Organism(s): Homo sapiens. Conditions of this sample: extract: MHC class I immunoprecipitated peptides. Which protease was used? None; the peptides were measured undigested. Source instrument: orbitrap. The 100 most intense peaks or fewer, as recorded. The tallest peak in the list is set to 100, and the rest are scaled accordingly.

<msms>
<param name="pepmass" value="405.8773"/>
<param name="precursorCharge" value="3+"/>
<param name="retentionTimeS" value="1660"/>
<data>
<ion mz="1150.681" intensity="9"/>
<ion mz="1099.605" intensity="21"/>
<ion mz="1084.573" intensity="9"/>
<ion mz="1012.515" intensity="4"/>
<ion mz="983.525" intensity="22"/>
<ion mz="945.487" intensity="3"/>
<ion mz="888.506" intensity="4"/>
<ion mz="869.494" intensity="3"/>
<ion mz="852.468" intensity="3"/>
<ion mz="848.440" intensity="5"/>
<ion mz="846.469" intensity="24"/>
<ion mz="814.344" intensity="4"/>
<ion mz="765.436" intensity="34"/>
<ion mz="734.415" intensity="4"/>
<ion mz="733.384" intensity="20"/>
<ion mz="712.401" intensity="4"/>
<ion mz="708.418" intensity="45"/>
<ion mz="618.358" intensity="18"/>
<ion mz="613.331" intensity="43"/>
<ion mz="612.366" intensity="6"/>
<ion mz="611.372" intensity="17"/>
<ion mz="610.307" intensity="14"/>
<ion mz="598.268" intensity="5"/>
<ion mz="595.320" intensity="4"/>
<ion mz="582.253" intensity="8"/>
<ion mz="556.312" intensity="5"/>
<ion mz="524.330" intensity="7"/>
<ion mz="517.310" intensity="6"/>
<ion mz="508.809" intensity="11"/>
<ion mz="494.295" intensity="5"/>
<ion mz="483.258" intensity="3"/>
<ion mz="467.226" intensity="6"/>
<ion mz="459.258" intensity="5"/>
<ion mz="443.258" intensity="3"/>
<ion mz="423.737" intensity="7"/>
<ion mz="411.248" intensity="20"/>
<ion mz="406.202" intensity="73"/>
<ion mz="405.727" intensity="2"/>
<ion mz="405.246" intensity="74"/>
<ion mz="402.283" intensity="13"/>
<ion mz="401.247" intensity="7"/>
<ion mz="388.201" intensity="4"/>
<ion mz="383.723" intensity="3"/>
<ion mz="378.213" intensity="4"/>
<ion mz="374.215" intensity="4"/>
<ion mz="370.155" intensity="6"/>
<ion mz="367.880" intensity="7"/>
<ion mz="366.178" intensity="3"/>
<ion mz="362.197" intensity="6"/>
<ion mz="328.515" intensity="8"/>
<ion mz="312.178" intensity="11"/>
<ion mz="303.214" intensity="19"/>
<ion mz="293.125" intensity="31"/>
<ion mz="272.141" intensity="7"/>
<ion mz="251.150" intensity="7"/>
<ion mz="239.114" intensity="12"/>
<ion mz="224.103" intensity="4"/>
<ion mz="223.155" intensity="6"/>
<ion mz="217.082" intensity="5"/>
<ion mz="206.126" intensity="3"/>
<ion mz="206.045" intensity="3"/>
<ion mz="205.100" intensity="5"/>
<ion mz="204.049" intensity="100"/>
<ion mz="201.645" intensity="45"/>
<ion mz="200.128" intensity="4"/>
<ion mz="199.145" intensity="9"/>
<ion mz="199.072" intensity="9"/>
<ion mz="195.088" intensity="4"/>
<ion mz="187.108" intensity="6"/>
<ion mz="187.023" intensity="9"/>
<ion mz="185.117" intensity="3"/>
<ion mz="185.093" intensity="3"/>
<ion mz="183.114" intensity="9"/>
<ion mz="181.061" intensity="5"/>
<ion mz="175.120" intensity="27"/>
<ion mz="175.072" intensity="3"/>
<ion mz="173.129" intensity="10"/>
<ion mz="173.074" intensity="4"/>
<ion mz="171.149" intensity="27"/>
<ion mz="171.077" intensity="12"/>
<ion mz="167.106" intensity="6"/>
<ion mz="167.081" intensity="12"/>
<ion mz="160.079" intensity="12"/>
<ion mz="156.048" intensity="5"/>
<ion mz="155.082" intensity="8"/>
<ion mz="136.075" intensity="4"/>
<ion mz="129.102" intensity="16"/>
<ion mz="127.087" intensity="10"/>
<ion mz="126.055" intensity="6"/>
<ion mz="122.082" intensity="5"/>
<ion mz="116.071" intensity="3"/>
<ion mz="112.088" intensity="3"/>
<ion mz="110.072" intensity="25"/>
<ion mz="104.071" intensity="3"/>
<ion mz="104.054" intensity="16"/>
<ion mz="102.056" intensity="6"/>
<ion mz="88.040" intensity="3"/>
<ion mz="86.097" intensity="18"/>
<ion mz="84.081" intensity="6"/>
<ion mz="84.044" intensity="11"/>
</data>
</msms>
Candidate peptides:
1. MTHLDTDVKR [99%]
Elemental formula: C50H86N16O17S
Protein match: Chaperone Ric-8A (RIC8A, Q9NPQ8)
Position in protein: 381-390
Precursor neutral mass: 1214.610 Da
Residues whose order the peaks leave open: none
Peak assignments: 84.081 is imm(K-NH3), 86.097 is imm(L/I), 88.040 is imm(D), 104.054 is imm(M), 110.072 is imm(H), 112.088 is imm(R-NH3), 175.120 is y1, 201.645 is y3++, 205.100 is a2, 303.214 is y2, 328.515 is y8+++, 362.197 is y9+++, 366.178 is int(HLD), 370.155 is b3, 402.283 is y3, 423.737 is y7++, 467.226 is int(THLD), 483.258 is y8-H2O++, 517.310 is y4, 598.268 is b5, 618.358 is y5, 733.384 is y6, 814.344 is b7, 846.469 is y7, 983.525 is y8, 1084.573 is y9